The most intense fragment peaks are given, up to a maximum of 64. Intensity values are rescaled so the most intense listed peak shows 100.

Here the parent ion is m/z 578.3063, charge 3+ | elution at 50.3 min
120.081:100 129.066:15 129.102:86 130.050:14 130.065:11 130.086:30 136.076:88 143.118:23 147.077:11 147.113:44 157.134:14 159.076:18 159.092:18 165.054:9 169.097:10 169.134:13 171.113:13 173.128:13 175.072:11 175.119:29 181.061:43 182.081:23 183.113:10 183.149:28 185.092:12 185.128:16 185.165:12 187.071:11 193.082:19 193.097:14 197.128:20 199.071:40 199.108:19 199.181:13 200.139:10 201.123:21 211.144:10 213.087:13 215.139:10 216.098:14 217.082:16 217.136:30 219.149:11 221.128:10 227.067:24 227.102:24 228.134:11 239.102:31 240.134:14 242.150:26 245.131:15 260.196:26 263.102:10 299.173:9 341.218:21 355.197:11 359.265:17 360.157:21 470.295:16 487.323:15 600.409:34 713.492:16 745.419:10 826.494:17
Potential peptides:
#1 EDPEKYEELLQVIK (confidence 0.90)
Mods: none
Calculated mass: 1731.8931 Da
Mass error: +2.3 ppm
Intensity explained: 33%
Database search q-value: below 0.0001
From protein: NADPH-dependent 3-demethoxyubiquinone 3-hydroxylase, mitochondrial (Coq7, P97478)
Species: Mus musculus
Termini: one end was not made by the enzyme
Ions assigned: 129.102 -> y1-H2O | 130.086 -> y1-NH3 | 136.076 -> Imm-Y | 147.113 -> y1 | 217.082 -> a2 | 227.067 -> b2-H2O | 260.196 -> y2 | 341.218 -> int. LQV | 355.197 -> int. PEK | 359.265 -> y3 | 470.295 -> y4-NH3 | 487.323 -> y4 | 600.409 -> y5 | 713.492 -> y6

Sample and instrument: Taxonomy: Mus musculus. Protease: trypsin. Which instrument and fragmentation? Q Exactive HF and HCD.